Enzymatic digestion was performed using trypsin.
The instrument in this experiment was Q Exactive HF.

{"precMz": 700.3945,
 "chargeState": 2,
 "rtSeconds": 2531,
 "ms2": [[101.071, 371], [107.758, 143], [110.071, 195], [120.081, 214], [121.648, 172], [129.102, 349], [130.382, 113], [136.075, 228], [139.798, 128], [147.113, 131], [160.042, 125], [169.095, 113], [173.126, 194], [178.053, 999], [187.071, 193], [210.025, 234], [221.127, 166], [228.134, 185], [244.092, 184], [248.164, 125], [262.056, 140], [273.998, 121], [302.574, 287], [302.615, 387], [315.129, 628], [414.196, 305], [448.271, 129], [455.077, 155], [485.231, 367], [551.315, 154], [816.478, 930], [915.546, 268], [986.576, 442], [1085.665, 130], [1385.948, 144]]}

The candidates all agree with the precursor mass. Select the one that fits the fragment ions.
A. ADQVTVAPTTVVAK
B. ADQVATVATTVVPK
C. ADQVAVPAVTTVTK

C
Looking at matched b and y ions, we get 6 for A, 8 for B and 11 for C.

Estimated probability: 0.99
Fragment annotation: y(8) at 816.478; b(3) at 315.129; y(10) at 986.576; immonium Q at 101.071; b(5) at 485.231; y(1)-H2O at 129.102; b(4) at 414.196; y(9) at 915.546; b(2) at 187.071; y(1) at 147.113; y(11) at 1085.665; y(4) at 448.271; y(2) at 248.164